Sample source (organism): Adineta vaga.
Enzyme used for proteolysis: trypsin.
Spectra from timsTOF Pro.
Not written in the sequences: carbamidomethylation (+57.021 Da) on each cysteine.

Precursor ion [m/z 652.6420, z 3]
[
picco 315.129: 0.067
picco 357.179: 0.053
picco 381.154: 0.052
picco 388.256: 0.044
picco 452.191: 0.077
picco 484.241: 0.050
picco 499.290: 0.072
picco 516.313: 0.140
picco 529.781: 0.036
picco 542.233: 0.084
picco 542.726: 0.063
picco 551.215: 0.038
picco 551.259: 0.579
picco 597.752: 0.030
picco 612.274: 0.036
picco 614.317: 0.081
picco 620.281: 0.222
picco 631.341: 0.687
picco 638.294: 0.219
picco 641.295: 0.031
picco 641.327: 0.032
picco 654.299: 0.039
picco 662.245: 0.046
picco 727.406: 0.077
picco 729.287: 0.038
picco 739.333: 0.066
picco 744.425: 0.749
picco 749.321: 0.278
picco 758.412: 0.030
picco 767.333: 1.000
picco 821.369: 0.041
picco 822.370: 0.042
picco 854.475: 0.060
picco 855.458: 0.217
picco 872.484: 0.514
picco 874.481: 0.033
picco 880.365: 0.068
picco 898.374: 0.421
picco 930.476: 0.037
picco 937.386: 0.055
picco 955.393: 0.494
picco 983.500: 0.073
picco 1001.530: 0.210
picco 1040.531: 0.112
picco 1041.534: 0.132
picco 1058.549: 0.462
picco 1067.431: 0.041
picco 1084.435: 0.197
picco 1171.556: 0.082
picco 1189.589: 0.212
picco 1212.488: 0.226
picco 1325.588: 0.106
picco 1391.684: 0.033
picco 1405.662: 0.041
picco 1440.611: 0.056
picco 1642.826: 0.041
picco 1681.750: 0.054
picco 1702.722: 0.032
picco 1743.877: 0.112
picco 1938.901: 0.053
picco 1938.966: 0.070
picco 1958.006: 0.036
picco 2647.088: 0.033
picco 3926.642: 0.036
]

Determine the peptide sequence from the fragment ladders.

The precursor, m/z 652.6420 with charge state 3+, has neutral mass 1954.904 Da.

y series from the C-terminal end, starting value H2O + H+ (19.018):
y? 388.256: +369.238 = a stretch of undetermined residues
y? 516.313: +128.057 = Q
y? 631.341: +115.028 = D
y? 744.425: +113.084 = L/I
y? 872.484: +128.059 = Q
y? 1001.530: +129.046 = E
y? 1058.549: +57.019 = G
y? 1189.589: +131.040 = M
y? 1405.662: +216.073 = a gap that fits D + T, or E + S (order open)
The gap from the last y ion to the whole peptide (MH+) is 550.25, which corresponds to a stretch of undetermined residues

b ladder from the N-terminus, baseline proton = 1.007:
b? 381.154: +380.147 = a stretch of undetermined residues
b? 452.191: +71.037 = A
b? 551.259: +99.068 = V
b? 638.294: +87.035 = S
b? 767.333: +129.039 = E
b? 898.374: +131.041 = M
b? 955.393: +57.019 = G
b? 1084.435: +129.042 = E
b? 1212.488: +128.053 = Q
b? 1325.588: +113.100 = L/I
b? 1440.611: +115.023 = D
b? 1681.750: +241.139 = a gap that fits L/I + Q (order open)
From the final b ion to the whole peptide (MH+ minus water): 256.15 = a gap that fits K + Q (order open)

From b 1681.750, y 388.256 and the neutral mass: 113.09 = L/I

Reading, N- to C-terminus: <380.147>AVSEMGEQLDQL<256.15> (unresolved stretches are given as masses). L stands for leucine or isoleucine, which have the same mass.

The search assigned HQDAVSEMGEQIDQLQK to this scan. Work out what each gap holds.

Gap 380.147 -> HQD (380.144)
Gap 256.15 -> QK (256.154)
Whole peptide: calculated 1954.905 Da, measured 1954.904.

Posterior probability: 0.99
What each peak is:
ion	m/z
int. QDA	315.129
int. QID	357.179
b3	381.154
y3	388.256
b4	452.191
y4-NH3	499.290
y4	516.313
y9^2+	529.781
b10^2+	542.726
b5	551.259
b11-H2O^2+	597.752
y5-NH3	614.317
b6-H2O	620.281
y5	631.341
b6	638.294
y6-NH3	727.406
a7	739.333
y6	744.425
b7-H2O	749.321
b7	767.333
y7-H2O	854.475
y7-NH3	855.458
y7	872.484
b8-H2O	880.365
b8	898.374
b9-H2O	937.386
b9	955.393
y8	1001.530
y9-H2O	1040.531
y9-NH3	1041.534
y9	1058.549
b10	1084.435
y10	1189.589
b11	1212.488
b12	1325.588
y12	1405.662
b13	1440.611
b15	1681.750